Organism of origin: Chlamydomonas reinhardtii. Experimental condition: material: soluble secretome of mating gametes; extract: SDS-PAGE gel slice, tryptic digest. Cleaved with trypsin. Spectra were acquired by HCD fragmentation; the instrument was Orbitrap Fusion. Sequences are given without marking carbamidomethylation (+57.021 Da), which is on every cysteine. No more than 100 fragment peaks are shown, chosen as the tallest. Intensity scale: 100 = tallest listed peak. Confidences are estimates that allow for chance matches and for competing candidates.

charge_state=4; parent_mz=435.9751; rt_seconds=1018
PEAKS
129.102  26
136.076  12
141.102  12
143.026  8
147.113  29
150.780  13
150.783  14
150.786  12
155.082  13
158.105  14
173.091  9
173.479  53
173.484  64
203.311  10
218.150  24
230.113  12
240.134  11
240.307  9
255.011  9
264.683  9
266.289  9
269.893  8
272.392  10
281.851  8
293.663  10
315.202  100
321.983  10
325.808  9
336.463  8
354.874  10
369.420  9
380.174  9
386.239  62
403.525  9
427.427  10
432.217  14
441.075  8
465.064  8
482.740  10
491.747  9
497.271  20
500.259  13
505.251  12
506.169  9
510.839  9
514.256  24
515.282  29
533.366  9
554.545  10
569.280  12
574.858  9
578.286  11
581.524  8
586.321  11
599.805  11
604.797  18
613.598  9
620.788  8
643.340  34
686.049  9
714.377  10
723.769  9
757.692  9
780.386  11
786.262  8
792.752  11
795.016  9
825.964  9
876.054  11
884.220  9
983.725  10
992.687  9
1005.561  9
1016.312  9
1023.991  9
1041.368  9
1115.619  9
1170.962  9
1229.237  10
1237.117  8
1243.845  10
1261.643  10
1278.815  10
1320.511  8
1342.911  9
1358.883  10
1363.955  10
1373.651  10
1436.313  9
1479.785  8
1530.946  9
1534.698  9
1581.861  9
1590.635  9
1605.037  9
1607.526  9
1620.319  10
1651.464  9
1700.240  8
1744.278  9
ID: KDEKPATQEAGAEAPAK
Chance of being right: 99%
PTMs: none
Elemental formula: C73H121N21O28
Monoisotopic mass: 1739.8690 Da
Precursor error: +1.3 ppm
Explained intensity: 34%
Bonds covered: 8 of 16
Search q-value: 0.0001
Precursor neutral mass: 1739.871 Da
Order not fixed by the main ion series: K1-E9
Fragment annotation: y1 at 147.113, y2 at 218.150, y3 at 315.202, y3 2+ at 158.105, y4 at 386.239, y5 at 515.282, y6 at 586.321, y6 2+ at 293.663, y7 at 643.340, y8 at 714.377, b9 2+ at 514.256, b11 2+ at 578.286, y1-H2O at 129.102, y5-H2O at 497.271, b9-H2O 2+ at 505.251, b11-H2O 2+ at 569.280, b12-H2O 2+ at 604.797, APA internal at 240.134